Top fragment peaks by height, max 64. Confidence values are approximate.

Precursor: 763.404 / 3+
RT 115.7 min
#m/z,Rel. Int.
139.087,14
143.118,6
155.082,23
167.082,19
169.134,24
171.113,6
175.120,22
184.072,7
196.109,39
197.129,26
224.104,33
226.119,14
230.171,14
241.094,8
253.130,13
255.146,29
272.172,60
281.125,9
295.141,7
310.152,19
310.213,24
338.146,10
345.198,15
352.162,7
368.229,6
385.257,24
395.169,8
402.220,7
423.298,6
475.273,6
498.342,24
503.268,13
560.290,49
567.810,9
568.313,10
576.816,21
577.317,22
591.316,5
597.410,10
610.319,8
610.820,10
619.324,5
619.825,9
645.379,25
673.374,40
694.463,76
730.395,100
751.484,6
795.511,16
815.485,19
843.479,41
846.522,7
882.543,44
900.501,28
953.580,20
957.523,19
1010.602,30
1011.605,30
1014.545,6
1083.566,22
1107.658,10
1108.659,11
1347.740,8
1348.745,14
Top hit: (+229.16)-DGTGLGLGGGS(+79.97)PGASTPVLLPR (prob. 99%)
Backbone bonds with an ion: 21 of 21; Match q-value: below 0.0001; Species: Mus musculus; Order not fixed by the main ion series: none
Peak labels: [(143.118, "internal-GL-CO"), (155.082, "internal-PG"), (169.134, "internal-PV-CO"), (171.113, "internal-GL"), (175.120, "y1"), (197.129, "internal-PV"), (226.119, "internal-PGA"), (230.171, "intact tag"), (255.146, "y2-NH3"), (272.172, "y2"), (310.213, "internal-PVL"), (345.198, "b1"), (368.229, "y3-NH3"), (385.257, "y3"), (402.220, "b2"), (423.298, "internal-PVLL"), (475.273, "a3"), (498.342, "y4"), (503.268, "b3"), (560.290, "b4"), (597.410, "y5"), (645.379, "a5"), (673.374, "b5"), (694.463, "y6"), (730.395, "b6"), (795.511, "y7"), (815.485, "a7"), (843.479, "b7"), (882.543, "y8"), (900.501, "b8"), (953.580, "y9"), (957.523, "b9"), (1010.602, "y10"), (1011.605, "y10 isotope"), (1014.545, "b10"), (1083.566, "b11-H3PO4"), (1107.658, "y11"), (1108.659, "y11 isotope"), (1347.740, "y15-H3PO4")]

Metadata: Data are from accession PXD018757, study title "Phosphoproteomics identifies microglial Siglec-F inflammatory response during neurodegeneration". This one is from Mus musculus. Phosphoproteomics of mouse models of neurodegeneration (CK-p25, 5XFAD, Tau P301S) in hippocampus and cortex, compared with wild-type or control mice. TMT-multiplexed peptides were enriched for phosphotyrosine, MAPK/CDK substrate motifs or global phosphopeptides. Urea lysis, trypsin digestion, TMT 6/10-plex labelling, pTyr IP plus IMAC, pSer/pThr motif IP, high-pH fractionation, Fe-NTA; nanoLC-MS/MS on Q Exactive Plus/HF-X Orbitrap, HCD. Recorded for this sample: method: TMT labelled, phosphopeptide enrichment, LC-MS/MS. Proteins were digested with trypsin. The fragments were produced by HCD.